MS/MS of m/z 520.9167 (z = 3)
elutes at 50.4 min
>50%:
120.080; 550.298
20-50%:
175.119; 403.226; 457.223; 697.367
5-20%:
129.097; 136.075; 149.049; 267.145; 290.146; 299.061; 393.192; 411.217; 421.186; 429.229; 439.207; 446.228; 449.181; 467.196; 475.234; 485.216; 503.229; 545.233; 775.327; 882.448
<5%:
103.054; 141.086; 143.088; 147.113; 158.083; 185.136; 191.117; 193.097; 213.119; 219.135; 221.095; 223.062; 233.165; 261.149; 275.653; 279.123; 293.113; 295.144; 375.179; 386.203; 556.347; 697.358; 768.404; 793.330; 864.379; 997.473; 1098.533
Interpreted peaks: {"175.119": "y1 +R", "290.146": "y2 +D", "403.226": "y3 +L", "550.298": "y4 +F", "275.653": "y4++", "697.367": "y5 +F", "768.404": "y6 +A", "882.448": "y8 +GG", "997.473": "y9 +N[+0.9840]", "793.330": "b8", "864.379": "b9 +A", "386.203": "y3-NH3", "775.327": "b8-H2O", "293.113": "YE internal", "295.144": "FF internal", "120.080": "immonium F", "136.075": "immonium Y"}
Possible identities: {"LGYETN[+0.9840]GGAFFLDR": "98%"}
Calculated mass: 1559.7256 Da
Backbone bonds with an ion: 8 of 13

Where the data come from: Proteolysis was carried out with trypsin.